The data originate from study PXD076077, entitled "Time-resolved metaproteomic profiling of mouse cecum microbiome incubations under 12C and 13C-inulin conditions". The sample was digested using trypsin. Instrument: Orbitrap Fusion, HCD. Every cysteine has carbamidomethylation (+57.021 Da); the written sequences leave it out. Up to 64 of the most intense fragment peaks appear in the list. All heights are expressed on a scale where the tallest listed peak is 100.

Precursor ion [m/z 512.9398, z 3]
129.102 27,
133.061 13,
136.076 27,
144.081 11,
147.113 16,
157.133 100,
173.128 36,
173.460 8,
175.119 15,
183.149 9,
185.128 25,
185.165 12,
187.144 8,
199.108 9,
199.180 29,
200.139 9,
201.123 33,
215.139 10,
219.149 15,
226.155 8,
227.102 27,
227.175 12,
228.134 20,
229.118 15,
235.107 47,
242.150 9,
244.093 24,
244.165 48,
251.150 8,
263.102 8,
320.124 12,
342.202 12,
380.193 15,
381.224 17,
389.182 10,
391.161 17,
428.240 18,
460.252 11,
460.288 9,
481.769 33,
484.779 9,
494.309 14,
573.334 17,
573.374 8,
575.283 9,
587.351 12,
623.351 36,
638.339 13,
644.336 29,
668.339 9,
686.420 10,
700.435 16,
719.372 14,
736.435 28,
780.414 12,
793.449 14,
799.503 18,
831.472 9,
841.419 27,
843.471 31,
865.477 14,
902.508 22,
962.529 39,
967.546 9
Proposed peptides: {"ALQDFPEIEIHPK": 0.99}
Modified residues: none
Chemical formula: C71H109N17O21
Precursor error: -0.5 ppm
Bond coverage: 9 of 12
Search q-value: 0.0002
Measured neutral mass: 1535.798 Da
Labelled peaks:
129.102 27 y1-H2O,
133.061 13 ?,
136.076 27 ?,
144.081 11 ?,
147.113 16 y1,
157.133 100 a2,
173.128 36 ?,
173.460 8 ?,
175.119 15 ?,
183.149 9 ?,
185.128 25 b2,
185.165 12 ?,
187.144 8 ?,
199.108 9 ?,
199.180 29 ?,
200.139 9 ?,
201.123 33 ?,
215.139 10 ?,
219.149 15 ?,
226.155 8 y2-H2O,
227.102 27 ?,
227.175 12 ?,
228.134 20 ?,
229.118 15 ?,
235.107 47 ?,
242.150 9 ?,
244.093 24 ?,
244.165 48 y2,
251.150 8 ?,
263.102 8 ?,
320.124 12 ?,
342.202 12 ?,
380.193 15 int EIH,
381.224 17 y3,
389.182 10 ?,
391.161 17 int QDF,
428.240 18 ?,
460.252 11 ?,
460.288 9 ?,
481.769 33 y8++,
484.779 9 ?,
494.309 14 y4,
573.334 17 ?,
573.374 8 ?,
575.283 9 b5,
587.351 12 ?,
623.351 36 y5,
638.339 13 ?,
644.336 29 ?,
668.339 9 ?,
686.420 10 ?,
700.435 16 ?,
719.372 14 int PEIEIH,
736.435 28 y6,
780.414 12 ?,
793.449 14 ?,
799.503 18 ?,
831.472 9 ?,
841.419 27 ?,
843.471 31 ?,
865.477 14 y7,
902.508 22 ?,
962.529 39 y8,
967.546 9 ?